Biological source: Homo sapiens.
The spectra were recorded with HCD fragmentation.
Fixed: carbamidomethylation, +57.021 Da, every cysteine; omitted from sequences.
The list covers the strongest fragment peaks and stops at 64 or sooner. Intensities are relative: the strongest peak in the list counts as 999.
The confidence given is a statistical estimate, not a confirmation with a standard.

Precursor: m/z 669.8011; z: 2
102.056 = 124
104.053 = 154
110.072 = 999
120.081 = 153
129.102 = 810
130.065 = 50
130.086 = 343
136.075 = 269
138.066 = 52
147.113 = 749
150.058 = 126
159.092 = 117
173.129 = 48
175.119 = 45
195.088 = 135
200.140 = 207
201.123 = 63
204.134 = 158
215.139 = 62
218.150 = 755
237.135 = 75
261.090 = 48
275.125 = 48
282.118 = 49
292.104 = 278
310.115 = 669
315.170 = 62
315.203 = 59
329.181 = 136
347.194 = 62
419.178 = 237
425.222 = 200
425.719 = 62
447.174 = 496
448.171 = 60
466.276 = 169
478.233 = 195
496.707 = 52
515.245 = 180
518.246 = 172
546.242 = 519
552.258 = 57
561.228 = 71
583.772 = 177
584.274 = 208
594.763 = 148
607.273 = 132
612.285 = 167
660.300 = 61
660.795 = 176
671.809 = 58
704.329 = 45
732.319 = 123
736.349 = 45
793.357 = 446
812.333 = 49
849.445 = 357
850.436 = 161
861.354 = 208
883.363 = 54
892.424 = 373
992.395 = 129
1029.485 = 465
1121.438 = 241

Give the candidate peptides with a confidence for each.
{"DGHHVWEMEAK": "high"}

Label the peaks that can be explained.
102.056 E immonium | 104.053 M immonium | 110.072 H immonium | 129.102 y1-H2O | 130.086 y1-NH3 | 147.113 y1 | 159.092 W immonium | 195.088 int. GH | 200.140 y2-H2O | 201.123 y2-NH3 | 218.150 y2 | 237.135 int. HV | 261.090 int. EM | 275.125 int. HH | 282.118 a3 | 292.104 b3-H2O | 310.115 b3 | 329.181 y3-H2O | 347.194 y3 | 419.178 a4 | 447.174 b4 | 478.233 y4 | 496.707 b8²⁺ | 515.245 y8²⁺ | 518.246 a5 | 546.242 b5 | 552.258 int. HVWE | 561.228 b9²⁺ | 583.772 y9²⁺ | 584.274 y9²⁺ M+1 | 607.273 y5 | 612.285 y10²⁺ | 660.795 p-H2O²⁺ | 704.329 a6 | 732.319 b6 | 793.357 y6 | 861.354 b7 | 892.424 y7 | 992.395 b8 | 1029.485 y8 | 1121.438 b9

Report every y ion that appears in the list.
y1, y2, y3, y4, y5, y6, y7, y8, y9 and y10.